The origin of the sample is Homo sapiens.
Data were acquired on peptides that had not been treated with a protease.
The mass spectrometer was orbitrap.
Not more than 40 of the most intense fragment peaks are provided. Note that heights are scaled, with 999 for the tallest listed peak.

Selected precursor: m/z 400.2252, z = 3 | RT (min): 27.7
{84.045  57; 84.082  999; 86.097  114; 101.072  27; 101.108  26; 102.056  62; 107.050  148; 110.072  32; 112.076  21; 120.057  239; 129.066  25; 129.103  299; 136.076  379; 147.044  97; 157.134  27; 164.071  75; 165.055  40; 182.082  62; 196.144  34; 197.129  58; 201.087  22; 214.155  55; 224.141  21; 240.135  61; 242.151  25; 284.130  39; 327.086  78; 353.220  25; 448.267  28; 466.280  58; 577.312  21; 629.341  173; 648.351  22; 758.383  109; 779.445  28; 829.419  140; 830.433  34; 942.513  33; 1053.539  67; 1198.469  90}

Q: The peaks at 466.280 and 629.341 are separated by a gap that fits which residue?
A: Gap of 163.061 observed, consistent with residue mass 163.063 for tyrosine (Y).

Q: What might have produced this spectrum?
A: KQLAEYRKY
Conf.: very strong, 99%

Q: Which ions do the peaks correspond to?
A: 84.082 K-NH3 immonium, 136.076 Y immonium, 629.341 y4, 829.419 y6, 86.097 L/I immonium, 758.383 y5, 164.071 y1-H2O, 1053.539 y8-NH3, 102.056 E immonium, 182.082 y1, 240.135 b2-NH3, 466.280 y3, 84.045 E-H2O immonium, 942.513 y7, 448.267 y3-H2O, 101.072 Q immonium, 101.108 a1, 353.220 b3-NH3, 577.312 EYRK internal

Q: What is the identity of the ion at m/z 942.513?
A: The ion y7 gives the peak at m/z 942.513; it corresponds to the last 7 residues (LAEYRKY), charge 1+.

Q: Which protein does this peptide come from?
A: Rho-related BTB domain-containing protein 3 (RHOBTB3, O94955), residues 592 to 600.

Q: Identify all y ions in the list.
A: y1, y3, y4, y5, y6 and y7.

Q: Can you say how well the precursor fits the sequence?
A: Calc. m/z 400.2241, error +2.6 ppm.